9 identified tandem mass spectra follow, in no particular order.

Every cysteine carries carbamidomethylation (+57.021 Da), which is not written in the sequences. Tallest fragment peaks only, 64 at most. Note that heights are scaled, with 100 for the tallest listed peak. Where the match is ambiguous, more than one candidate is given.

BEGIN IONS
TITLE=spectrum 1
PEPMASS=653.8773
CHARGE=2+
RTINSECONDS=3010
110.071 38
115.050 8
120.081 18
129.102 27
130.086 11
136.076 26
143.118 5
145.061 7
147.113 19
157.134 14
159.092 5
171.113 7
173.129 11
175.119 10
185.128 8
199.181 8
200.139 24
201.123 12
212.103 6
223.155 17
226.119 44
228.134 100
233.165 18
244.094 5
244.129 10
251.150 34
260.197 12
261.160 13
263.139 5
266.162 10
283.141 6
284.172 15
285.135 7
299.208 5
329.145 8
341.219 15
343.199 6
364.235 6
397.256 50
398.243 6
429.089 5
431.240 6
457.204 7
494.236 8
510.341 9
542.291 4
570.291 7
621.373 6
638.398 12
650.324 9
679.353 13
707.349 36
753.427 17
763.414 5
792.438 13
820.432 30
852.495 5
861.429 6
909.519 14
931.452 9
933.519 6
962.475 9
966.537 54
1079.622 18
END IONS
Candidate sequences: {"(carb)-AILGGVDQIHIK": "99%"}
Mods: carbamylation on the N-terminus
Calculated monoisotopic mass: 1305.7405 Da
Matched intensity: 55%
Order not fixed by the main ion series: none
Fragment ions: 228.134 b2, 966.537 y9, 397.256 y3, 110.071 H immonium, 251.150 internal-IH, 129.102 y1-H2O, 200.139 a2, 147.113 y1, 1079.622 y10, 223.155 internal-IH-CO, 753.427 y6, 341.219 b3, 909.519 y8, 260.197 y2, 638.398 y5, 130.086 y1-NH3, 510.341 y4, 115.050 b1, 494.236 internal-DQIH, 329.145 internal-GGVD, 171.113 internal-LG, 621.373 y5-NH3, 398.243 b4, 364.235 internal-IHI, 244.094 internal-DQ, 852.495 y7, 143.118 internal-LG-CO

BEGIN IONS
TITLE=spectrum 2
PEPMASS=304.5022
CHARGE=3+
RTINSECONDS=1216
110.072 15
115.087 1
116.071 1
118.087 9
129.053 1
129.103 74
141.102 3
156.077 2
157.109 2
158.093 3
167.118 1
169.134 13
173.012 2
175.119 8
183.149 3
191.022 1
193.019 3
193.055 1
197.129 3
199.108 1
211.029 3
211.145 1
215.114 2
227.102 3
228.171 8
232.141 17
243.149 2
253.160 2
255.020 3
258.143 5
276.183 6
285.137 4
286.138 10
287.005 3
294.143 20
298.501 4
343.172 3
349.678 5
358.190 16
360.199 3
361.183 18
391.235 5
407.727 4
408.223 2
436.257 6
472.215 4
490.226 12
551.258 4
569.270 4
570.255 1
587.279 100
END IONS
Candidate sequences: {"PVKPEEGR": "99%"}
Mods: none
Calculated monoisotopic mass: 910.4872 Da
Matched intensity: 60%
Order not fixed by the main ion series: none
Fragment ions: 587.279 y5, 294.143 y5++, 361.183 y3, 232.141 y2, 358.190 y6++, 169.134 a2, 490.226 y4, 228.171 internal-VK, 175.119 y1, 349.678 y6-NH3++, 472.215 y4-H2O, 298.501 p-H2O+++, 285.137 y5-H2O++, 407.727 y7++, 569.270 y5-H2O, 343.172 y3-H2O, 197.129 b2, 227.102 internal-PE, 158.093 y1-NH3, 215.114 y2-NH3, 157.109 y1-H2O, 199.108 internal-PE-CO, 570.255 y5-NH3

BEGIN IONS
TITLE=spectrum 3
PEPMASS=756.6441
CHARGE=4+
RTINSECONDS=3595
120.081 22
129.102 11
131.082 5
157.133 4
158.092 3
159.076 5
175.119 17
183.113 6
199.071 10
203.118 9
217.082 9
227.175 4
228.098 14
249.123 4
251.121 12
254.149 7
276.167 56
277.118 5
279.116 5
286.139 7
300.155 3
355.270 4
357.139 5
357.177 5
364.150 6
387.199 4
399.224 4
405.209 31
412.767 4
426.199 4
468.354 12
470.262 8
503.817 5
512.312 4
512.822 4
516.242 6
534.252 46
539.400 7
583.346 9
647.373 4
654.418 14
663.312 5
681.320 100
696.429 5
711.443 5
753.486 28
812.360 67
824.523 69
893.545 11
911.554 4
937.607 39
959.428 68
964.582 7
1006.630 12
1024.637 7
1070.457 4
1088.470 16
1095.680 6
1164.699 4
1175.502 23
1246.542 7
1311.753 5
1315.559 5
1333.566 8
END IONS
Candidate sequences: {"KELPQERLLIADVAISASEFMFEETR picked at isotope +1": "90%"}
Mods: none
Calculated monoisotopic mass: 3021.5481 Da
Matched intensity: 63%
Order not fixed by the main ion series: K1-I15
Fragment ions: 681.320 y5, 959.428 y7, 812.360 y6, 276.167 y2, 534.252 y4, 405.209 y3, 1175.502 y9, 120.081 F immonium, 175.119 y1, 1088.470 y8, 251.121 internal-FM-CO, 199.071 internal-SE-H2O, 217.082 internal-SE, 1333.566 y11, 286.139 internal-ADV, 1246.542 y10, 364.150 internal-SEF, 516.242 y4-H2O, 1315.559 y11-H2O, 159.076 internal-SA, 357.177 internal-ADVA, 131.082 internal-SA-CO, 279.116 internal-FM, 277.118 internal-EF, 663.312 y5-H2O, 387.199 y3-H2O, 399.224 internal-IADV, 1070.457 y8-H2O, 249.123 internal-EF-CO, 227.175 internal-LL, 158.092 y1-NH3, 300.155 internal-IAD

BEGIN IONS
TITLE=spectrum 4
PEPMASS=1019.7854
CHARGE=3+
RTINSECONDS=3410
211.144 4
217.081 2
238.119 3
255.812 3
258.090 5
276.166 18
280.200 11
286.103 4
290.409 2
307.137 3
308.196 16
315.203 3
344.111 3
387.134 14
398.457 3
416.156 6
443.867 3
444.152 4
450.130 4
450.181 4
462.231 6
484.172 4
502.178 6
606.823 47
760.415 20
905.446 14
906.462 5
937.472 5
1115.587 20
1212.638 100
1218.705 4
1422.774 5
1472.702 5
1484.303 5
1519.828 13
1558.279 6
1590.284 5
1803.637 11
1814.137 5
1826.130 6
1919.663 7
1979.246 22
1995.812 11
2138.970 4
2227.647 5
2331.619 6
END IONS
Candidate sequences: {"(ac)-SSSDTCGPCEPASCPPLPPLGCLLGETR": "90%"}
Mods: acetylation on the N-terminus
Calculated monoisotopic mass: 3056.3348 Da
Matched intensity: 66%
Order not fixed by the main ion series: S1-S2, S3-C14, P16-L17, P19-L20, G21-L24, G25-E26, T27-R28
Fragment ions: 1212.638 y11, 606.823 y11++, 1115.587 y10, 760.415 y14++, 276.166 y2, 308.196 internal-PPL, 387.134 internal-PCE, 905.446 y8, 1519.828 y14, 462.231 y4, 416.156 internal-TCGP, 502.178 b5-H2O, 1422.774 y13, 258.090 internal-PC, 444.152 internal-GPCE, 211.144 internal-PL, 286.103 b3-H2O, 217.081 b2

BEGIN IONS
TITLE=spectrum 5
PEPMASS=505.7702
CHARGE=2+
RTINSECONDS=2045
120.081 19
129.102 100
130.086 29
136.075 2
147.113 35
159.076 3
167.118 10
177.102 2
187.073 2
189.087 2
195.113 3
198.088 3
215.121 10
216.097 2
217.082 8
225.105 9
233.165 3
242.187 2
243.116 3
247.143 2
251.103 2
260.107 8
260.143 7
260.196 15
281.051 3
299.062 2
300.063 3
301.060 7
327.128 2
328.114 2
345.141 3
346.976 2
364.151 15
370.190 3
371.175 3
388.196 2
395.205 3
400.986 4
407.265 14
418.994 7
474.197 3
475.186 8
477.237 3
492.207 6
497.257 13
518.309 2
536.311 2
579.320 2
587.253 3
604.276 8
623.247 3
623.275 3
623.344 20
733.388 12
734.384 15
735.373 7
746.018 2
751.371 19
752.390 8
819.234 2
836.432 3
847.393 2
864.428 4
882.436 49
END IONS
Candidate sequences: {"KMQSEFIK": "99%"}
Mods: none
Calculated monoisotopic mass: 1009.5267 Da
Matched intensity: 72%
Order not fixed by the main ion series: none
Fragment ions: 129.102 y1-H2O, 882.436 y7, 147.113 y1, 130.086 y1-NH3, 623.344 y5, 120.081 F immonium, 364.151 internal-SEF, 260.196 y2, 407.265 y3, 497.257 p-NH3++, 733.388 y6-H2O, 217.082 internal-SE, 260.107 internal-MQ, 604.276 b5, 260.143 b2, 492.207 internal-QSEF, 864.428 b7, 371.175 b3-NH3, 370.190 b3-H2O, 836.432 a7, 243.116 b2-NH3, 477.237 internal-SEFI, 587.253 b5-NH3, 198.088 internal-QS-H2O, 345.141 internal-QSE, 216.097 internal-QS, 847.393 b7-NH3, 388.196 b3, 536.311 y4, 327.128 internal-QSE-H2O, 189.087 internal-SE-CO, 242.187 y2-H2O

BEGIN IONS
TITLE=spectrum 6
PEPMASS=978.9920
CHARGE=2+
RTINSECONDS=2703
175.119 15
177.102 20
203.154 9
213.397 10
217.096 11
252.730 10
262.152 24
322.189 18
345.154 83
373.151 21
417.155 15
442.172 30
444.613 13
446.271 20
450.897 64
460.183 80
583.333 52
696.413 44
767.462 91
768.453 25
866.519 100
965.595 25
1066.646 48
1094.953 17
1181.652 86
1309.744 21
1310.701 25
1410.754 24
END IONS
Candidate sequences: {"(pyro)-QGGFSSTQDTVVALHALSR": "99%"}
Mods: cyclisation to pyroglutamate on the N-terminus
Calculated monoisotopic mass: 1955.9701 Da
Matched intensity: 78%
Order not fixed by the main ion series: Q1-F4, A16-L17
Fragment ions: 866.519 y8, 767.462 y7, 1181.652 y11, 345.154 a4, 460.183 b5, 583.333 y5, 1066.646 y10, 696.413 y6, 442.172 b5-H2O, 965.595 y9, 1410.754 y13, 262.152 y2, 1309.744 y12, 373.151 b4, 446.271 y4, 322.189 internal-ALH, 175.119 y1

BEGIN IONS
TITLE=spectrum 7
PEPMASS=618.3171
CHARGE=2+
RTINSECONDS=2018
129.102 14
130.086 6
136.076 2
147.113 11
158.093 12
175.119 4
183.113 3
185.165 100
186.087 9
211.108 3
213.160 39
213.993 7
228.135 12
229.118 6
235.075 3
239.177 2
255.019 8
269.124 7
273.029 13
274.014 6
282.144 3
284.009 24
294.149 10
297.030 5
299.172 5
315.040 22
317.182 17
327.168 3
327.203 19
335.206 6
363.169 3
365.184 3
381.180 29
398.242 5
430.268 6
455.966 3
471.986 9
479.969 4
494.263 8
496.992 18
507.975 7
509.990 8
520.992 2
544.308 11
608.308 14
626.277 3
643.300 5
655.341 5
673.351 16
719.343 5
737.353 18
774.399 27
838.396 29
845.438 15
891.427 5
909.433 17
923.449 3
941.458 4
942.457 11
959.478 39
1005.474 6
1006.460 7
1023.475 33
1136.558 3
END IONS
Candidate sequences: {"VLNATENISM(ox)K": "99%"}
Mods: oxidation on M10
Calculated monoisotopic mass: 1234.6227 Da
Matched intensity: 73%
Order not fixed by the main ion series: none
Fragment ions: 185.165 a2, 959.478 y9-CH4SO, 213.160 b2, 1023.475 y9, 381.180 y3, 838.396 y7, 774.399 y7-CH4SO, 327.203 b3, 737.353 y6, 909.433 y8, 317.182 y3-CH4SO, 673.351 y6-CH4SO, 845.438 y8-CH4SO, 608.308 y5, 129.102 y1-H2O, 158.093 internal-NA-CO, 228.135 internal-LN, 147.113 y1, 544.308 y5-CH4SO, 294.149 y2, 186.087 internal-NA, 494.263 y4, 1006.460 y9-NH3, 430.268 y4-CH4SO, 130.086 y1-NH3, 1005.474 y9-H2O, 299.172 internal-LNA, 398.242 b4, 891.427 y8-H2O, 719.343 y6-H2O, 363.169 y3-H2O, 1136.558 y10, 235.075 internal-SM(ox)

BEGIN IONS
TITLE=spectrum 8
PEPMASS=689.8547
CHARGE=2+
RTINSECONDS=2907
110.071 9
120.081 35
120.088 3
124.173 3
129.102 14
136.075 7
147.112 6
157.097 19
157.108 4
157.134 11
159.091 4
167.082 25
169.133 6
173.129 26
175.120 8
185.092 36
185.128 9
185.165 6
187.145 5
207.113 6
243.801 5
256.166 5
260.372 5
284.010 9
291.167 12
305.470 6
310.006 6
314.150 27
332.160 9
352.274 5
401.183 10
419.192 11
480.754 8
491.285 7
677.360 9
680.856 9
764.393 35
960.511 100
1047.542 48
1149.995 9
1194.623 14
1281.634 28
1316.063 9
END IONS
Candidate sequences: {"PSFSPVSWSISGK": "99%"}
Mods: none
Calculated monoisotopic mass: 1377.6929 Da
Matched intensity: 74%
Order not fixed by the main ion series: P5-V6, S9-I10, S11-G12
Fragment ions: 960.511 y9, 1047.542 y10, 185.092 b2, 120.081 F immonium, 764.393 y7, 1281.634 y12, 314.150 b3-H2O, 167.082 b2-H2O, 157.097 a2, 129.102 y1-H2O, 1194.623 y11, 291.167 y3, 419.192 b4, 401.183 b4-H2O, 680.856 p-H2O++, 332.160 b3, 677.360 y6, 480.754 y9++, 491.285 y5, 147.112 y1, 159.091 W immonium

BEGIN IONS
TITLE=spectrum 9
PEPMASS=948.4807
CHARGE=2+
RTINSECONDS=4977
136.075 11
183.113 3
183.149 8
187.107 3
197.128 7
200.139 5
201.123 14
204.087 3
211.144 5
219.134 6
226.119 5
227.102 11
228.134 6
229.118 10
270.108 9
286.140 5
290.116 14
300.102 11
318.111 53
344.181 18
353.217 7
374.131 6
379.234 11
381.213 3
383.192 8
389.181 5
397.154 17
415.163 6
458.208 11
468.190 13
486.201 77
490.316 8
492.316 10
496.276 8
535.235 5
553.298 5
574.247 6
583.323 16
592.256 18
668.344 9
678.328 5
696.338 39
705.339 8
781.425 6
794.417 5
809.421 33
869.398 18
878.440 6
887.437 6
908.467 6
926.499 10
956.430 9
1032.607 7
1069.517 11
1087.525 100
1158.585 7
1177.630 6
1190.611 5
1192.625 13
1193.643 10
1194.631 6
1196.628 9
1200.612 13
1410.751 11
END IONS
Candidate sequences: {"(ac)-MGSPAPLLPGDLLGGGSDSI": "90%"}
Mods: acetylation on the N-terminus
Calculated monoisotopic mass: 1894.9346 Da
Matched intensity: 71%
Order not fixed by the main ion series: M1-S3, P6-L7, P9-L12, G15-D18, S19-I20
Fragment ions: 1087.525 y12, 486.201 b5, 318.111 b3, 696.338 b7, 809.421 b8, 592.256 y7, 397.154 b4-H2O, 201.123 y2-H2O, 290.116 a3, 1200.612 y13, 468.190 b5-H2O, 1069.517 y12-H2O, 1410.751 y15, 379.234 internal-PAPL, 300.102 b3-H2O, 458.208 a5, 492.316 internal-PAPLL, 229.118 internal-DL, 270.108 internal-PGD, 668.344 a7, 496.276 internal-PGDLL, 383.192 internal-LPGD, 183.149 internal-PL-CO, 705.339 y8, 219.134 y2, 574.247 y7-H2O, 781.425 a8, 415.163 b4, 228.134 internal-LGG, 678.328 b7-H2O, 553.298 internal-PGDLLG, 211.144 internal-PL, 286.140 internal-GDL, 535.235 y6

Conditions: Sample from Homo sapiens. Acquired with HCD fragmentation.